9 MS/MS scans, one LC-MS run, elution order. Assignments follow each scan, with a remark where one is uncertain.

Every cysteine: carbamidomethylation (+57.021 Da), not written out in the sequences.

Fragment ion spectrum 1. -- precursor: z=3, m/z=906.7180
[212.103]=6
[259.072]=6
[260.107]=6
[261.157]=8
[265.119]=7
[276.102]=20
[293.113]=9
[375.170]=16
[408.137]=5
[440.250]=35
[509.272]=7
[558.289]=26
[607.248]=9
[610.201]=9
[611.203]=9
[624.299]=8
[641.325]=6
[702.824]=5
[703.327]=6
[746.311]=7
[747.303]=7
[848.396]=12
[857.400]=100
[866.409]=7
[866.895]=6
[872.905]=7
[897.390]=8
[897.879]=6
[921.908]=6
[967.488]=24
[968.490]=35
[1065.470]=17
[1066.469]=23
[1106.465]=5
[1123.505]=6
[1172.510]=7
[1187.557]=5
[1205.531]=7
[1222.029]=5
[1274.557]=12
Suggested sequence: M(ox)QVDQEEPHVEEQQQQT(ph)PAENK (90%)
Mods: oxidation on M1 and phosphorylation on T17
Matched intensity: 24%
Protein: Heat shock 70 kDa protein 4 (HSPA4, P34932)
Order not fixed by the main ion series: M1-Q2, D4-E6, P8-T17, P18-E20, N21-K22
Marked peaks: y2 +NK (261.157); y5 +PAE (558.289); y15^2 (921.908); y20^2 (1222.029); b2 +M(ox)Q (276.102); b3 +V (375.170); b6 +DQE (747.303); y6-H3PO4 (641.325); y9-NH3 (1106.465); y12-H2O^2 (746.311); y19-H3PO4^2 (1123.505); b2-CH4SO (212.103); b2-NH3 (259.072)

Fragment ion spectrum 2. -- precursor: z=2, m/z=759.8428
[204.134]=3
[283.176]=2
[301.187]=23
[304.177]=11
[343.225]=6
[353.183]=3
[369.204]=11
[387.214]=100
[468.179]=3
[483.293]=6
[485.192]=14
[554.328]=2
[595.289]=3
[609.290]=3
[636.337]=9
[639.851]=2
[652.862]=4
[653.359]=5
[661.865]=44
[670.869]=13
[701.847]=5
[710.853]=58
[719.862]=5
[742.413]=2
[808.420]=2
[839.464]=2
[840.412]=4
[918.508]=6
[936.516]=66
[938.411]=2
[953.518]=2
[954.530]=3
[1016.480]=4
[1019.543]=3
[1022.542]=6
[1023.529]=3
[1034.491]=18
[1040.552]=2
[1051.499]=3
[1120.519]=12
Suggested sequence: RFT(ph)PPSTALS(ph)PGK (99%)
Mods: phosphorylation on T3 and phosphorylation on S10
Matched intensity: 70%
Protein: Runt-related transcription factor 1 (RUNX1, Q01196)
Order not fixed by the main ion series: R1-F2, P4-A8, G12-K13
Marked peaks: y2 +GK (204.134); y3 +P (301.187); y10 (1034.491); b2 +RF (304.177); b3 +T(ph) (485.192); b8 (938.411); b9 +L (1051.499); y3-H2O (283.176); y5-H3PO4 (483.293); y6-H3PO4 (554.328); y8-H3PO4 (742.413); y9-H3PO4 (839.464); y10-H3PO4 (936.516); y10-H2O (1016.480); b3-H3PO4 (387.214); b9-H3PO4 (953.518); b10-H3PO4 (1120.519); b11-H3PO4^2 (609.290); precursor-H3PO4^2 (710.853)

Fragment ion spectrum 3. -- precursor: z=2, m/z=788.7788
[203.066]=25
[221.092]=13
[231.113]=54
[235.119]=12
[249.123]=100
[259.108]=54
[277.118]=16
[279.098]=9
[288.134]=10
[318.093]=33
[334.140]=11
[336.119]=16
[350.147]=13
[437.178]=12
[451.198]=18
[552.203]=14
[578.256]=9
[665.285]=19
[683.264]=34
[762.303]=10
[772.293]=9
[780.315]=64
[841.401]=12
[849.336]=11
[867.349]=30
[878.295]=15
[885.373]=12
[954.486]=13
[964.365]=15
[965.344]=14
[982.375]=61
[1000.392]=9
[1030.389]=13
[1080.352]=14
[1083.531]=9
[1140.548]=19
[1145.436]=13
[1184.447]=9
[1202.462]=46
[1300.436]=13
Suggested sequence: EFGYDSPHDLDS(ph)D (99%)
Mods: phosphorylation on S12
Matched intensity: 71%
Protein: Probable RNA polymerase II nuclear localization protein SLC7A6OS (SLC7A6OS, Q96CW6)
Order not fixed by the main ion series: E1-F2, D5-S6, P7-D13
Marked peaks: y7 (878.295); y9 +DS (1080.352); y11 +GY (1300.436); b2 +EF (277.118); b3 +G (334.140); y2-H3PO4 (203.066); y3-H3PO4 (318.093); y6-H3PO4 (683.264); y7-H3PO4 (780.315); y8-H3PO4 (867.349); y9-H3PO4 (982.375); y10-H3PO4 (1145.436); y11-H3PO4 (1202.462); b2-H2O (259.108); b9-H2O (1030.389); a2 (249.123); GY internal (221.092); PH internal (235.119); YD internal (279.098); GYD internal (336.119); PHD internal (350.147); DSPH internal (437.178); PHDLD internal (578.256)

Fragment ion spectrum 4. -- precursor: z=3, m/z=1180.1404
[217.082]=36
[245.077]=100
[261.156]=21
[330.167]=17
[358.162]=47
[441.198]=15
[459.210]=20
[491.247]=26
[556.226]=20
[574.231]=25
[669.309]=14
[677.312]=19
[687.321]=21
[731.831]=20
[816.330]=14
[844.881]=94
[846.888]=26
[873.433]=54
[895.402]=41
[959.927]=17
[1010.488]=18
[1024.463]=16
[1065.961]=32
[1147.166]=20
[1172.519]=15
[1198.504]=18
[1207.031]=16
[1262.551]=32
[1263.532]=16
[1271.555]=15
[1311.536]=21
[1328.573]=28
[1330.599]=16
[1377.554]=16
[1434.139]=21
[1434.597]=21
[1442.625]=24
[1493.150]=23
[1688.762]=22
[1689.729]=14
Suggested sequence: DELTDLDQS(ph)NVT(ph)EETPEGEEHHPVADTENK (95%)
Mods: phosphorylation on S9 and phosphorylation on T12
Matched intensity: 68%
Protein: Isoform 3 of SERPINE1 mRNA-binding protein 1 (SERBP1, Q8NC51-3)
Order not fixed by the main ion series: D1-E2, D7-E13, P16-E17, G18-H21, P23-V24, A25-D26, T27-E28, N29-K30
Marked peaks: y2 +NK (261.156); y4 +TE (491.247); y6 +AD (677.312); y8 +PV (873.433); y9 +H (1010.488); y13^2 (731.831); y15 +PE (1688.762); y15^2 (844.881); y16^2 +T (895.402); y17^2 +E (959.927); b2 +DE (245.077); b3 +L (358.162); b4 +T (459.210); b5 +D (574.231); b6 +L (687.321); y19-H3PO4^2 (1065.961); y21-H3PO4^2 (1172.519); y24-H3PO4^2 (1377.554); b4-H2O (441.198); b5-H2O (556.226); b6-H2O (669.309); a2 (217.082); a3 (330.167)

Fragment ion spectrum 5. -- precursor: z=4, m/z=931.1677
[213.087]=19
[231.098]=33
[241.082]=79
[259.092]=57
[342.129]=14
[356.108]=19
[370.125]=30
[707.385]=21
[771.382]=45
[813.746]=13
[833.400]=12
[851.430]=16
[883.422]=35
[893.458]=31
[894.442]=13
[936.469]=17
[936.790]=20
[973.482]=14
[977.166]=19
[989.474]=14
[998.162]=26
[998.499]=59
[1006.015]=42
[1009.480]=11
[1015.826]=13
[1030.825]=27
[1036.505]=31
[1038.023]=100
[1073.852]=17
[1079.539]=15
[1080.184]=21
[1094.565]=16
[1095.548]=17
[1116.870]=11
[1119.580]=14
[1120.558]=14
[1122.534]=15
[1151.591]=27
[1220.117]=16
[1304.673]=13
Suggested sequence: EEEEDGQEGS(ph)IHNLPLVTSQRPFYDGPM(ox)PTPR (90%)
Mods: phosphorylation on S10 and oxidation on M28
Matched intensity: 50%
Protein: WD repeat and HMG-box DNA-binding protein 1 (WDHD1, O75717)
Order not fixed by the main ion series: E3-D5, G6-I11, P15-V17, T18-D25, G26-R32
Marked peaks: y7 (771.382); y15^2 (883.422); y18^2 +PLV (1038.023); y19^2 +L (1094.565); y20^2 +N (1151.591); y21^2 +H (1220.117); y21^3 (813.746); y27^3 (1030.825); b2 +EE (259.092); y7-CH4SO (707.385); y20-CH4SO^2 (1119.580); b2-H2O (241.082); b3-H2O (370.125); a2 (231.098)

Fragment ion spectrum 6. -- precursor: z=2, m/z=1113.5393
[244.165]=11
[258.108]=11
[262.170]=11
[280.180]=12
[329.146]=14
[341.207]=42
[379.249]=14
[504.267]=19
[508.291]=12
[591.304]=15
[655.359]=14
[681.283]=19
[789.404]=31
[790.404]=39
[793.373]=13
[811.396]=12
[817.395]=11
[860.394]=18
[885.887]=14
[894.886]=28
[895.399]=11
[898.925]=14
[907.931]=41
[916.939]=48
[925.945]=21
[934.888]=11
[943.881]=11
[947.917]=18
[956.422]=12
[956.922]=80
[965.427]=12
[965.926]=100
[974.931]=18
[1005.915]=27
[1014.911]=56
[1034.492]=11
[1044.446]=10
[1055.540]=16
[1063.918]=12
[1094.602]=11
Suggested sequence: IDHLSSSAPGS(ph)PPDLLESVPK (45%); else M(ox)SLSRSEEMHRLTENVYK (15%); else IDHLSSSAPGSPPDLLES(ph)VPK (5%)
Marked peaks, assuming the first: y2 +PK (244.165); y10 (1094.602); b8 (811.396); b17^2 (898.925); y6-NH3 (655.359); b8-H2O (793.373); b11-H3PO4 (1034.492)

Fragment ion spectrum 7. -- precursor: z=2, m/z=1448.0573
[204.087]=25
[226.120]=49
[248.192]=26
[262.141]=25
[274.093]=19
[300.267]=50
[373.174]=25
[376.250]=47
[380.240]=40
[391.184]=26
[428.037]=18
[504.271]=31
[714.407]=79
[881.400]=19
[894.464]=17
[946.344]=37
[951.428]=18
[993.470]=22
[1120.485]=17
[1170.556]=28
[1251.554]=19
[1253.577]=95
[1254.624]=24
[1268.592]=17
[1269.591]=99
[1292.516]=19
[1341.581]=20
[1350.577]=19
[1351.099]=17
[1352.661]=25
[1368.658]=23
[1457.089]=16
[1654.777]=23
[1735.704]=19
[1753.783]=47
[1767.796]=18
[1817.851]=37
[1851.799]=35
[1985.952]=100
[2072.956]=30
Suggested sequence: GFNGCDS(ph)PEPDGEDSLEQS(ph)PLLEDK (85%)
Mods: phosphorylation on S7 and phosphorylation on S19
Matched intensity: 21%
Protein: Myocyte-specific enhancer factor 2D (MEF2D, Q14814)
Order not fixed by the main ion series: G1-E9, P10-Q18, P20-L21, D24-K25
Marked peaks: y2 +DK (262.141); y3 +E (391.184); y4 +L (504.271); y6 +PL (714.407); y7 +S(ph) (881.400); y16 (1851.799); y3-H2O (373.174); b9-H3PO4 (946.344)

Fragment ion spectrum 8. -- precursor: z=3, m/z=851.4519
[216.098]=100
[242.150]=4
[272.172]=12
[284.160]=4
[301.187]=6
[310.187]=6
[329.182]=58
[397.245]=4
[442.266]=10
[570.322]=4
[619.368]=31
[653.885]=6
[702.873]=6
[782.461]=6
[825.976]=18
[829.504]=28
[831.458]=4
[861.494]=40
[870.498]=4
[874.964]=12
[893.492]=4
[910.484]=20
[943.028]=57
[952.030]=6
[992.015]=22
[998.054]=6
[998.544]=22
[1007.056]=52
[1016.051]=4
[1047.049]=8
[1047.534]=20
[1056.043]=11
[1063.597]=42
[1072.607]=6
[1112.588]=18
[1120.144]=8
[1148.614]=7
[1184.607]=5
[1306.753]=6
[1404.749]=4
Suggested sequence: TNILQYASTRPPTLS(ph)PIPHIPR (90%); else TNILQYASTRPPT(ph)LSPIPHIPR (10%)
Mods: phosphorylation on S15
Matched intensity: 90%
Protein: Retinoblastoma-associated protein (RB1, P06400)
Order not fixed by the main ion series: T1-N2, S8-R10, P11-S15, P16-I17, P18-I20, P21-R22
Marked peaks, assuming the first: y2 +PR (272.172); y5 +PHI (619.368); y5^2 (310.187); y7 +PI (829.504); y12 (1404.749); y12^2 (702.873); y15^2 +STR (874.964); y16^2 +A (910.484); y17^2 +Y (992.015); y18^2 +Q (1056.043); y19^2 +L (1112.588); b2 +TN (216.098); b3 +I (329.182); b4 +L (442.266); b5 +Q (570.322); b10 (1148.614); y12-H3PO4 (1306.753); y12-H3PO4^2 (653.885); y14-H3PO4^2 (782.461); y15-H3PO4^2 (825.976); y16-H3PO4^2 (861.494); y17-H3PO4^2 (943.028); y18-H3PO4^2 (1007.056); y18-H2O^2 (1047.049); y18-NH3^2 (1047.534); y19-H3PO4^2 (1063.597); y20-H3PO4^2 (1120.144); a3 (301.187); LQ internal (242.150)

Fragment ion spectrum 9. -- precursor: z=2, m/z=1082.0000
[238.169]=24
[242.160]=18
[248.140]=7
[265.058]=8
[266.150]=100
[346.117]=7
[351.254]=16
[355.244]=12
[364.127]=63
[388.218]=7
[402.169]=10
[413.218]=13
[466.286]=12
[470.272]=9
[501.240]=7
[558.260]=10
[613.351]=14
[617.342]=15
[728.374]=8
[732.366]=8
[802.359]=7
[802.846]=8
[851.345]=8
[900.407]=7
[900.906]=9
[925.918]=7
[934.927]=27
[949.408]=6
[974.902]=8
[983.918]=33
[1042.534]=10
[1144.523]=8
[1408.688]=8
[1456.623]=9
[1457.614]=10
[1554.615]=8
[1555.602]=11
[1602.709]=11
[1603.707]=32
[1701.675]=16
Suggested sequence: (ac)-MDLVGVAS(ph)PEPGTAAAWGPSK (90%)
Mods: acetylation on the N-terminus and phosphorylation on S8
Matched intensity: 10%
Protein: Serine/threonine-protein kinase RIO3 (RIOK3, O14730)
Order not fixed by the main ion series: M1-L3, V6-A7, S8-E10, P11-W17, G18-K21
Marked peaks: y4 (388.218); y11 (1042.534); b3 +(ac)-MDL (402.169); b4 +V (501.240); b5 +G (558.260); b7 +VA (728.374); y15-H3PO4 (1408.688)

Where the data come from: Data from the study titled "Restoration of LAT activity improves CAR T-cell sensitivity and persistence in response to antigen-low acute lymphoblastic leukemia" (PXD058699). Species sampled: Homo sapiens. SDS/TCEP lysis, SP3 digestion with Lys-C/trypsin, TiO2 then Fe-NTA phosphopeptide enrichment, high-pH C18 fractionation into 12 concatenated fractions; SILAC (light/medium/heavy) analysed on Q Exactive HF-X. Recorded for this sample: strain: Jurkat (CD22BBz CAR clone) co-incubated with NALM6; material: cells; time: 15 min co-incubation; extract: phosphopeptides (TiO2 and Fe-NTA enrichment); fraction: high pH fraction 5. The peptides result from digestion with trypsin. Fragmentation: HCD; instrument: Q Exactive HF-X.